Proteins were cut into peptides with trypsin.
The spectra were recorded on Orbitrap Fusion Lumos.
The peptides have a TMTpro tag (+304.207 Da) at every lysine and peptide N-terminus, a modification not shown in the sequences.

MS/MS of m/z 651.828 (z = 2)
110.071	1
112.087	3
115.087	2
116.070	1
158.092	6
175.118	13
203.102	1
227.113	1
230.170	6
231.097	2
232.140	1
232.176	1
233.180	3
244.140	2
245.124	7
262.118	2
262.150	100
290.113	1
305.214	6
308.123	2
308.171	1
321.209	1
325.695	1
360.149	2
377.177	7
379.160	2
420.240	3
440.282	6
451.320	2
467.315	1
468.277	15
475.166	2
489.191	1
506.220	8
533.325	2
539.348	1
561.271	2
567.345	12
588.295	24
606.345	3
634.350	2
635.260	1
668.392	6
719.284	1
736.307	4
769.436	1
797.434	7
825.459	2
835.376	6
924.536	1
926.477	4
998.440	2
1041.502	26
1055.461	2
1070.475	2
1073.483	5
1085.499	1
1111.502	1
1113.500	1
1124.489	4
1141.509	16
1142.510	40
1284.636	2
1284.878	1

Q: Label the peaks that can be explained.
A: 175.12 [y1 +R], 262.15 [y2 +S], 377.18 [y3 +D], 506.22 [y4 +E], 635.26 [y5 +E], 736.31 [y6 +T], 835.38 [y7 +V], 468.28 [b1 +Y], 567.35 [b2 +V], 668.39 [b3 +T], 797.43 [b4 +E], 926.48 [b5 +E], 1041.50 [b6 +D], 158.09 [y1-NH3], 244.14 [y2-H2O], 245.12 [y2-NH3], 360.15 [y3-NH3], 489.19 [y4-NH3], 719.28 [y6-NH3], 440.28 [a1], 539.35 [a2], 769.44 [a4], 203.10 [internal TE-CO], 231.10 [internal TE], 475.17 [internal TEED], 112.09 [immonium R-NH3], 305.21 [intact tag]

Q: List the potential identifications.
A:
1) YVTEEDSR | 0.99

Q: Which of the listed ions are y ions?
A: y1, y2, y3, y4, y5, y6 and y7.

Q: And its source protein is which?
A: Serine hydrolase BPHL (Bphl, Q8R164), residues 167 to 174.

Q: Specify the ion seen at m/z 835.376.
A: The annotation at m/z 835.376 is y7, which stands for the last 7 residues (VTEEDSR), charge 1+.

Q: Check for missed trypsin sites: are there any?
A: There are none.